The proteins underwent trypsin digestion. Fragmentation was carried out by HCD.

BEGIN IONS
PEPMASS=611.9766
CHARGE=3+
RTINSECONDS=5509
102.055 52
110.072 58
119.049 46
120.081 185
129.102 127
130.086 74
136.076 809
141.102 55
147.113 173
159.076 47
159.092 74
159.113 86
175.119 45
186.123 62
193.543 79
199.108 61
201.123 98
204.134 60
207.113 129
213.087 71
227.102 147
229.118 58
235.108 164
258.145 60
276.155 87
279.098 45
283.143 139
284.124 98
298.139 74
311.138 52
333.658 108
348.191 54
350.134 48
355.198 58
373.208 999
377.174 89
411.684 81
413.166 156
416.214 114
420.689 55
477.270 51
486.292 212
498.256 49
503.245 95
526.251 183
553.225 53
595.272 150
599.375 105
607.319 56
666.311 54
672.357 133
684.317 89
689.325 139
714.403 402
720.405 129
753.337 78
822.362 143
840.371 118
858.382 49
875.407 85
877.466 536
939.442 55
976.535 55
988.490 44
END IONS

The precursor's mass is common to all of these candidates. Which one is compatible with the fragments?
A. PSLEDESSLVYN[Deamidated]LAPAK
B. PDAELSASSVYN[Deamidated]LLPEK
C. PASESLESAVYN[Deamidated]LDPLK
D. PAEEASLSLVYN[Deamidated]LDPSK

Answer: B (PDAELSASSVYN[Deamidated]LLPEK).

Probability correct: 0.99
Annotated peaks: immonium E 102.055, y_1-H2O+ 129.102, y_1-NH3+ 130.086, immonium Y 136.076, y_1+ 147.113, internal-SA 159.076, internal-PE-CO 199.108, internal-LS 201.123, b_2+ 213.087, internal-PE 227.102, internal-N[Deamidated]L 229.118, y_2-H2O+ 258.145, y_2+ 276.155, internal-YN[Deamidated] 279.098, b_3+ 284.124, y_3-H2O+ 355.198, y_3+ 373.208, b_4+ 413.166, y_4+ 486.292, a_5+ 498.256, b_5+ 526.251, b_6-H2O+ 595.272, y_5+ 599.375, b_7-H2O+ 666.311, b_7+ 684.317, y_6+ 714.403, b_8-H2O+ 753.337, b_9-H2O+ 840.371, b_9+ 858.382, y_7+ 877.466, b_10-H2O+ 939.442, y_8+ 976.535